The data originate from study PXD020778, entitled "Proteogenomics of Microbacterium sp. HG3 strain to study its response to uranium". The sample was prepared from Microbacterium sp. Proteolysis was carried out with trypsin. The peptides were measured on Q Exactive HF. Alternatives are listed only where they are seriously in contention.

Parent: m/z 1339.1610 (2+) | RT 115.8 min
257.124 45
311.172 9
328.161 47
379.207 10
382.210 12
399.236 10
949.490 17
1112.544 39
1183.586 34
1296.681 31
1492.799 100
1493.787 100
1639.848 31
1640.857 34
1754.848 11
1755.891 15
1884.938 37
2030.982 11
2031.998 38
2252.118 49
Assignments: [(379.21, "y3"), (949.49, "y9"), (1112.54, "y10"), (1183.59, "y11"), (1296.68, "y12"), (1492.80, "y14"), (1639.85, "y15"), (2030.98, "y18"), (257.12, "b3"), (328.16, "b4"), (1640.86, "y15 13C")]
Proposed sequence: AGQAVGYFEDFPVLAYGIQQGSGFR
Probability: 90%
Mods: none | Molecular formula: C124H177N31O36 | Monoisotopic mass: 2676.2973 Da | Observed mass: 2676.307 Da | Residues the ladder does not order: A1-Q3, V5-Y7, F8-D10, P12-V13, G17-S22, G23-R25